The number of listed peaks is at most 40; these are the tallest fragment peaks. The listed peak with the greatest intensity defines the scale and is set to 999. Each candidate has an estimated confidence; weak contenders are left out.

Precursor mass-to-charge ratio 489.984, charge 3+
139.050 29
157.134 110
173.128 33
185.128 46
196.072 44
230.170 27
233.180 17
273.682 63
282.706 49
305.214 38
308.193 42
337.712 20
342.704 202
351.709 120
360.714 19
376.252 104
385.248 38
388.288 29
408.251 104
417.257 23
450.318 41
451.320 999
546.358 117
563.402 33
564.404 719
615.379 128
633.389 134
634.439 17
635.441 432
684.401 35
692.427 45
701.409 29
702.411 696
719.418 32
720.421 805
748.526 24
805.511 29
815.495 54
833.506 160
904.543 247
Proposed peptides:
- [+304.2071]-ALGSSLALK[+304.2071] (99%)
Modified residues: a TMTpro tag on the N-terminus and a TMTpro tag on K9
Elemental formula: C54[13C]14H120N12[15N]4O18
Calculated monoisotopic mass: 1466.9318 Da
Matched intensity: 83%
Protein: Synaptic vesicle glycoprotein 2A (Sv2a, Q9JIS5)
Observed mass: 1466.930 Da
Cleavage: one end was not made by the enzyme
Order taken from the database: L2-G3
Peak labels:
* 451.32 = y1
* 564.40 = y2
* 282.71 = y2²⁺
* 635.44 = y3
* 748.53 = y4
* 376.25 = b1
* 546.36 = b3
* 633.39 = b4
* 720.42 = b5
* 833.51 = b6
* 904.54 = b7
* 615.38 = b4-H2O
* 702.41 = b5-H2O
* 815.50 = b6-H2O
* 692.43 = a5
* 805.51 = a6
* 157.13 = internal LA-CO
* 185.13 = internal LA
* 305.21 = cleaved tag

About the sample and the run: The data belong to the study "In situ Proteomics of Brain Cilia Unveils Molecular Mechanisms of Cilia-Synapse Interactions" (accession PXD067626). Species sampled: Mus musculus. Sample details: extract: streptavidin-enriched biotinylated proteins; fraction: fraction 10. Cleaved with trypsin. Fragmented using HCD.